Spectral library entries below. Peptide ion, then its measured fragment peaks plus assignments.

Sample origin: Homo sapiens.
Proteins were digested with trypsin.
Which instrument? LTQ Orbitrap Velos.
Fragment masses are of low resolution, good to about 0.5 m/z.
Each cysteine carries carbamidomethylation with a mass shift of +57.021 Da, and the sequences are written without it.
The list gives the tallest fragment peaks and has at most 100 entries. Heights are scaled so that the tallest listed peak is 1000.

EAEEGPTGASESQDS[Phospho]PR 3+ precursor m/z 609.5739
[175.2, 13]
[183.1, 49] [b2-H2O]
[187.1, 23]
[196.1, 12]
[198.0, 18]
[199.2, 46]
[205.0, 13]
[209.1, 19]
[210.1, 15]
[213.2, 14]
[216.1, 50]
[217.1, 40]
[218.1, 15]
[221.1, 47]
[223.2, 15]
[226.3, 75]
[227.2, 49]
[228.2, 20]
[231.4, 19]
[234.4, 21]
[235.2, 20]
[239.4, 19]
[241.1, 105]
[242.3, 21]
[244.2, 200]
[245.2, 64]
[246.2, 35]
[249.1, 16]
[251.1, 72]
[259.0, 113]
[267.1, 179]
[272.2, 235] [y2]
[281.1, 82]
[312.2, 162] [b3-H2O]
[339.3, 60]
[347.2, 65]
[355.1, 927]
[371.3, 79]
[376.7, 100]
[385.3, 181] [y6++]
[415.2, 58]
[439.3, 267] [y3]
[441.1, 114]
[444.4, 74] [y8-H3PO4++]
[456.4, 124]
[484.4, 143] [y8-H2O++]
[493.3, 319] [y8++]
[502.7, 334]
[520.9, 152] [b11-H2O++]
[534.3, 207]
[548.4, 186] [y10-H2O++]
[554.2, 597] [y4]
[555.3, 148] [y4 isotope]
[557.0, 789] [y10++]
[574.1, 175]
[577.5, 170]
[628.5, 255] [b13-H2O++]
[637.2, 203] [b13++]
[637.9, 132]
[647.5, 358]
[656.5, 404] [y12++]
[675.9, 668] [y13-H2O++]
[682.3, 165] [y5]
[685.0, 1000] [y13++]
[714.3, 261] [b7]
[729.6, 135] [b15-H3PO4++]
[735.6, 210]
[739.5, 121]
[740.6, 199]
[749.5, 394] [y14++]
[769.3, 542] [y6]
[771.4, 112] [b8]
[806.2, 125]
[814.1, 107] [y15++]
[824.5, 193]
[842.5, 260] [b9]
[843.5, 94] [b9 isotope]
[867.6, 107]
[890.5, 111]
[891.5, 61]
[898.5, 63] [y7]
[911.5, 52]
[955.6, 120]
[956.6, 64]
[972.5, 189]
[973.5, 588]
[974.5, 140]
[985.5, 134] [y8]
[1004.5, 50]
[1022.5, 48]
[1040.5, 70] [b11-H2O]
[1058.5, 158] [b11]
[1059.4, 25] [b11 isotope]
[1072.6, 27]
[1073.7, 18]
[1092.5, 16]
[1109.5, 16]
[1116.2, 17]
[1127.6, 14]
[1140.7, 15]
Probability: 0.98